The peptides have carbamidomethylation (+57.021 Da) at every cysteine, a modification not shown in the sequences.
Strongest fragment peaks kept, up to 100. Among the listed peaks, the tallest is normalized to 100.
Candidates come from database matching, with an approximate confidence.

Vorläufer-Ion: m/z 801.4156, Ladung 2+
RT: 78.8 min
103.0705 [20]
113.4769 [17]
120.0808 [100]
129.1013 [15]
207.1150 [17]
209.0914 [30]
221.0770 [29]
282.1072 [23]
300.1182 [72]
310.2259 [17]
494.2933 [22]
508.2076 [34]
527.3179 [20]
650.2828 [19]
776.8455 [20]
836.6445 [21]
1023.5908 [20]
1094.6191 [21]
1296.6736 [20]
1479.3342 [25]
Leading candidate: (pyro)-QPPSDAALTMLSFIK, probable
Matched intensity: 67% | Protein match: E3 ubiquitin-protein ligase RNF213 (RNF213, Q63HN8) | Organism: Homo sapiens | Precursor neutral mass: 1600.817 Da
Fragment assignments: 494.2933 is y(4), 1023.5908 is y(9), 1094.6191 is y(10), 1296.6736 is y(12), 209.0914 is b(2), 508.2076 is b(5), 650.2828 is b(7), 129.1013 is y(1)-H2O, 282.1072 is int(PSD-H2O), 300.1182 is int(PSD), 120.0808 is imm F

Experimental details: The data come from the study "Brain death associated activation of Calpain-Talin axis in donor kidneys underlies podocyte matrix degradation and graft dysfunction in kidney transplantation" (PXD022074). Sample: Homo sapiens. Sample details: run type: fraction series; material: kidney cortex biopsy, pooled; fraction: gel slice 01. Digestion of the proteins employed trypsin. The instrument was Q Exactive HF.